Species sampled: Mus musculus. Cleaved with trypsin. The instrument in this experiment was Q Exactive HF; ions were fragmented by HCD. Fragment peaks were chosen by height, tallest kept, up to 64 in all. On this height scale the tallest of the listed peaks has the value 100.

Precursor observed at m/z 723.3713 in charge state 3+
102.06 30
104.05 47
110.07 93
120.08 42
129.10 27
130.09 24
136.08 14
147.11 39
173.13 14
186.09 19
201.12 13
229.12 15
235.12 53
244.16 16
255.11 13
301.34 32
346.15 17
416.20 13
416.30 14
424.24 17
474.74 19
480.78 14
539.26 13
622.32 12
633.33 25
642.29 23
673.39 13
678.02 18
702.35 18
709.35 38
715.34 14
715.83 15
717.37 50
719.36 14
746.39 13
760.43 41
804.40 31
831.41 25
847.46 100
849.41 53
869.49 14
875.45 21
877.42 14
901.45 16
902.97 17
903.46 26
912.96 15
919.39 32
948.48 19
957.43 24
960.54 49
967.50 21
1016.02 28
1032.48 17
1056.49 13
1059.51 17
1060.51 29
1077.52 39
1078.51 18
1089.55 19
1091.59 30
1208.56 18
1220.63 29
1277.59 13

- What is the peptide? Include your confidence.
  HPEGIVSEVEMLSSQERIK
Reliability: 0.99

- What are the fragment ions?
  102.06 Imm-E, 104.05 Imm-M, 110.07 Imm-H, 129.10 y1-18, 130.09 y1-17, 147.11 y1, 173.13 int. LS-28, 201.12 int. LS, 229.12 int. EV, 235.12 b2, 346.15 b3-18, 416.20 b8-18^2, 416.30 y3, 424.24 y7^2, 474.74 b9^2, 480.78 y8^2, 539.26 b10^2, 633.33 b6, 673.39 y5, 702.35 b7-18, 717.37 p-18^3, 760.43 y6, 831.41 b8-18, 847.46 y7, 849.41 b8, 902.97 y16^2, 948.48 b9, 960.54 y8, 967.50 y17^2, 1016.02 y18^2, 1059.51 b10-18, 1077.52 b10, 1091.59 y9, 1208.56 b11, 1220.63 y10

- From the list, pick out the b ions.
  b2, b6, b8, b9, b10 and b11.